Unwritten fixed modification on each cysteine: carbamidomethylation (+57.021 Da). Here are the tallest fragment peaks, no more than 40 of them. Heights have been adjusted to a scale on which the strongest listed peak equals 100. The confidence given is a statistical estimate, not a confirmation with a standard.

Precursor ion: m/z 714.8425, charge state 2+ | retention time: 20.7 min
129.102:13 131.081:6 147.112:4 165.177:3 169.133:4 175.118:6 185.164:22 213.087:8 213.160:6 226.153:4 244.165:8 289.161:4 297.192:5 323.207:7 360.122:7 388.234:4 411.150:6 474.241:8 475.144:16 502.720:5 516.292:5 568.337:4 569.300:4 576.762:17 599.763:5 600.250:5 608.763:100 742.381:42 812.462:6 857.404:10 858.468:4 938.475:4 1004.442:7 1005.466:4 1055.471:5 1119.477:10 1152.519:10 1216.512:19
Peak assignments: 175.118 (y1), 289.161 (y2), 388.234 (y3), 516.292 (y4), 742.381 (y6), 857.404 (y7), 1004.442 (y8), 502.720 (y8^2), 1119.477 (y9), 1216.512 (y10), 608.763 (y10^2), 213.160 (b2), 1055.471 (y9-CH4SO), 1152.519 (y10-CH4SO), 576.762 (y10-CH4SO^2), 599.763 (y10-H2O^2), 600.250 (y10-NH3^2), 185.164 (a2), 213.087 (PD internal), 360.122 (PDM(+15.99) internal), 475.144 (PDM(+15.99)D internal)
Proposed peptide: IVPDM(+15.99)DPEQVNR, 99%
Modifications: oxidation on M5 | Formula: C59H97N17O22S | Monoisotopic mass: 1427.6715 Da | Backbone bonds with an ion: 9 of 11 | Protein's organism: Caenorhabditis elegans | Measured neutral mass: 1427.670 Da

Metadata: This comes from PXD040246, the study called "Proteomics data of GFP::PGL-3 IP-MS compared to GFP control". Species of origin: Caenorhabditis elegans. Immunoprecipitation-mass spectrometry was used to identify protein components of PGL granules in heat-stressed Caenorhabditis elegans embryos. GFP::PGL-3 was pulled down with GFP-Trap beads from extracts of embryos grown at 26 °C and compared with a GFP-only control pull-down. Digestion protease: trypsin. MS instrument: Orbitrap Exploris 480 | fragmentation: HCD.